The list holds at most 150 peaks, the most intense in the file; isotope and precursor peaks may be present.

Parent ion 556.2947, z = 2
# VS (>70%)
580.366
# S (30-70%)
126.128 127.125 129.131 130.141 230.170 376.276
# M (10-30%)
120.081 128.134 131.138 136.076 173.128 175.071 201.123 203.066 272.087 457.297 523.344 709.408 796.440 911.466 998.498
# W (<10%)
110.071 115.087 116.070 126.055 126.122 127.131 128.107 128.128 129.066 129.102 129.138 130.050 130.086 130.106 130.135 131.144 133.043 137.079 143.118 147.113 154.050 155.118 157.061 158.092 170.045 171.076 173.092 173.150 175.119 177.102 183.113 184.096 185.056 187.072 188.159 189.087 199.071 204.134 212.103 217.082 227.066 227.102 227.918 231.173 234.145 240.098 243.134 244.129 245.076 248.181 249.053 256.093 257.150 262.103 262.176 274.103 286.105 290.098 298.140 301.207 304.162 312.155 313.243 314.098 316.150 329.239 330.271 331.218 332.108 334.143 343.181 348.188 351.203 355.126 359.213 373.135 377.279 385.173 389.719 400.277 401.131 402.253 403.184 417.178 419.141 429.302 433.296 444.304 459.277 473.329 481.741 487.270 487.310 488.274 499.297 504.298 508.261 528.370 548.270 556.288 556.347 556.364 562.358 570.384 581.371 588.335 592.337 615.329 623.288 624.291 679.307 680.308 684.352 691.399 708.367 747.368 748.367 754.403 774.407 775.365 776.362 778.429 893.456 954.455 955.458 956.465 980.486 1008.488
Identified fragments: y1 +K(tmt) = 376.276, y2 +F = 523.344, y3 +G = 580.366, y4 +E = 709.408, y5 +S = 796.440, y6 +D = 911.466, y7 +S = 998.498, b2 +IS = 201.123, b3 +D = 316.150, b4 +S = 403.184, y3-18 = 562.358, y4-18 = 691.399, y5-18 = 778.429, y5-18^2 = 389.719, y6-18 = 893.456, y7-18 = 980.486, b2-18 = 183.113, b3-18 = 298.140, b4-18 = 385.173, a2 = 173.128, int SD-28 = 175.071, int SD-18 = 185.056, int EG = 187.072, int SE-28 = 189.087, int SE-18 = 199.071, int SD = 203.066, int SE = 217.082, int SEG-18 = 256.093, int SDS-18 = 272.087, int SEG = 274.103, int SDS = 290.098, int DSE-18 = 314.098, int DSE = 332.108, int SDSE = 419.141, imm F = 120.081, tag ion = 230.170, reporter = 126.122, reporter = 126.128, reporter = 127.125, reporter = 127.131, reporter = 128.128, reporter = 128.134, reporter = 129.131, reporter = 129.138, reporter = 130.135, reporter = 130.141, reporter = 131.138, reporter = 131.144, tag ion iso1 = 231.173, y1 iso1 = 377.279, y3 iso1 = 581.371
Possible peptides:
- ISDSEGFK(tmt) [almost certain, 99%]
Molecular formula: C46[13C]4H79N10[15N]O17
Calculated monoisotopic mass: 1110.5760 Da
Precursor mass error: -1.0 ppm
Explained intensity: 75%
Bond coverage: 7 of 7
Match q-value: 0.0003

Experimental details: The sample is from Homo sapiens. The sample: strain: HEK293; material: cell lysate; treatment: anti-myc co-immunoprecipitation (PMP22 bait); extract: anti-myc immunoprecipitate; method: TMT 6-plex, MudPIT LC-MS/MS. Protease for the digest: trypsin. Fragment ions were generated by HCD.